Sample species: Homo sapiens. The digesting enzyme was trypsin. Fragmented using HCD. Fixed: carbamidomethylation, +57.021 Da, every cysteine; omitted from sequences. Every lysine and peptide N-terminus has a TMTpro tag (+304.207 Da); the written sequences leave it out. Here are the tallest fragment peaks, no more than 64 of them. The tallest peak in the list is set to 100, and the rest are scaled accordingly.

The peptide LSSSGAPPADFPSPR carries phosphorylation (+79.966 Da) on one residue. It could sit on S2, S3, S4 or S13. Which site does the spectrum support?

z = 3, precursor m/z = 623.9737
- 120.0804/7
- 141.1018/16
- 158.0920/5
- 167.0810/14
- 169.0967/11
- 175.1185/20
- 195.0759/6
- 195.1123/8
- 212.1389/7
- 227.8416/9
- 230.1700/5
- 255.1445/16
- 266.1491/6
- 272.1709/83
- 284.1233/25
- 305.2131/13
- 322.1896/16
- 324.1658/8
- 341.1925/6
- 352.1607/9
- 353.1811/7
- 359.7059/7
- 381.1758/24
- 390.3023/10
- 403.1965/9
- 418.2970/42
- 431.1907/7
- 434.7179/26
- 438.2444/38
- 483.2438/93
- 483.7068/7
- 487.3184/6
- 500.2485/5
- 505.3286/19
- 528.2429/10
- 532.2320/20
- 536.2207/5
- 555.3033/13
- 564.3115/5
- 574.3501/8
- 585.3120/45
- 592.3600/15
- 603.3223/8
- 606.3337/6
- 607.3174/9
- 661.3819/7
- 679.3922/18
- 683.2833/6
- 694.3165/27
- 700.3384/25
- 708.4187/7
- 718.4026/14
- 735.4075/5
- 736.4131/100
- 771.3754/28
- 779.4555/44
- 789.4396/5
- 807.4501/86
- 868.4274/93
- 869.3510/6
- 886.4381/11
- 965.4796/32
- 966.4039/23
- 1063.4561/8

b5 at 736.4131, b6 at 807.4501 and y8 at 966.4039 can be explained by S13 but not by S4. b5 at 736.4131, b6 at 807.4501 and y8 at 966.4039 will fit S13 but will not fit S3. With the modification on S13 there is a fit to b5 at 736.4131, b6 at 807.4501 and y8 at 966.4039; with it on S2 there is not. The site turns out to be S13: LSSSGAPPADFPS(ph)PR.

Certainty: 0.99
Ions assigned:
m/z 120.08: F immonium
m/z 141.10: int AP-CO
m/z 158.09: y1-NH3
m/z 169.10: int AP
m/z 175.12: y1
m/z 195.11: int PP
m/z 255.14: y2-NH3
m/z 266.15: int APP
m/z 272.17: y2
m/z 284.12: int PAD
m/z 305.21: cleaved tag
m/z 341.19: y3-H3PO4
m/z 381.18: int PPAD
m/z 390.30: a1
m/z 418.30: b1
m/z 431.19: int PADF
m/z 434.72: y8-H3PO4++
m/z 438.24: y4-H3PO4
m/z 483.24: y9-H3PO4++
m/z 483.71: y8++
m/z 487.32: b2-H2O
m/z 505.33: b2
m/z 528.24: int PPADF
m/z 532.23: y9++
m/z 536.22: y4
m/z 574.35: b3-H2O
m/z 585.31: y5-H3PO4
m/z 592.36: b3
m/z 661.38: b4-H2O
m/z 679.39: b4
m/z 683.28: y5
m/z 700.34: y6-H3PO4
m/z 708.42: a5
m/z 718.40: b5-H2O
m/z 736.41: b5
m/z 771.38: y7-H3PO4
m/z 779.46: a6
m/z 789.44: b6-H2O
m/z 807.45: b6
m/z 868.43: y8-H3PO4
m/z 869.35: y7
m/z 965.48: y9-H3PO4
m/z 966.40: y8
m/z 1063.46: y9